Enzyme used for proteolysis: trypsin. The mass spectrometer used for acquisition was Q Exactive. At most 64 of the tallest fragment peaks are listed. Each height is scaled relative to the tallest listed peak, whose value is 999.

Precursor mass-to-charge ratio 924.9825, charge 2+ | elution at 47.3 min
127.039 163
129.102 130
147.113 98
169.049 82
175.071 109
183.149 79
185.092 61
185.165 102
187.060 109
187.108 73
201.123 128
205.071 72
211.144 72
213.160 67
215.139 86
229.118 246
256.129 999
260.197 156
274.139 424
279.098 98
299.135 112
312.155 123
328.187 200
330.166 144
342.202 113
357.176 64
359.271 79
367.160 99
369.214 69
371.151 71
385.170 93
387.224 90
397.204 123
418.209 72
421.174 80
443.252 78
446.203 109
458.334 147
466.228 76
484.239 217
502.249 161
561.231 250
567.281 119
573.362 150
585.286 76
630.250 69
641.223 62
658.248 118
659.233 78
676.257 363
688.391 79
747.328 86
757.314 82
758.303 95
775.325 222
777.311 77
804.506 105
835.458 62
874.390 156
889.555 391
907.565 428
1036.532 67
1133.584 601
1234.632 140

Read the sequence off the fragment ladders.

Neutral precursor mass: 1847.950 Da, from m/z 924.9825 at charge 2+.

The y ions, taken from the C-terminus, build up from water plus a proton (19.018):
y1 147.113: +128.095 = K
y2 260.197: +113.084 = L/I
y4 458.334: +198.137 = possibly V + V
y5 573.362: +115.028 = D
y6 688.391: +115.029 = D
y7 835.458: +147.067 = F
y9 1036.532: +201.074 = perhaps N + S (order unknown)
y10 1133.584: +97.052 = P
y11 1234.632: +101.048 = T
MH+ - last y ion: 614.33 = a stretch of undetermined residues

The b series is read from the N-terminus and starts from a proton (1.007):
b2 175.071: +174.064 = perhaps A + C, or S + S (order unknown)
b3 274.139: +99.068 = V
b4 387.224: +113.085 = L/I
b5 502.249: +115.025 = D

b 502.249 plus y 1234.632 differs from the neutral mass plus two protons by 113.08 = L/I

These singly charged ions give only part of the sequence: [gap 174.064]VLDLTP[gap 201.074]FDD[gap 198.137]LK. L = Leu or Ile.

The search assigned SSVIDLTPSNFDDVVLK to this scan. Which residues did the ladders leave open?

174.064: SS, 174.064 by calculation
201.074: SN, 201.075 by calculation
198.137: VV, 198.137 by calculation
The peptide's calculated mass is 1847.952 Da.

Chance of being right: 99%
Annotation: 129.102 is y1-H2O+, 147.113 is y1+, 175.071 is b2+, 256.129 is b3-H2O+, 260.197 is y2+, 274.139 is b3+, 299.135 is internal PSN, 312.155 is internal DLT-H2O, 328.187 is internal VID, 330.166 is internal DLT, 342.202 is internal IDL, 369.214 is b4-H2O+, 387.224 is b4+, 443.252 is internal IDLT, 446.203 is internal PSNF, 458.334 is y4+, 484.239 is b5-H2O+, 502.249 is b5+, 561.231 is internal PSNFD, 573.362 is y5+, 676.257 is internal PSNFDD, 688.391 is y6+, 835.458 is y7+, 1036.532 is y9+, 1133.584 is y10+, 1234.632 is y11+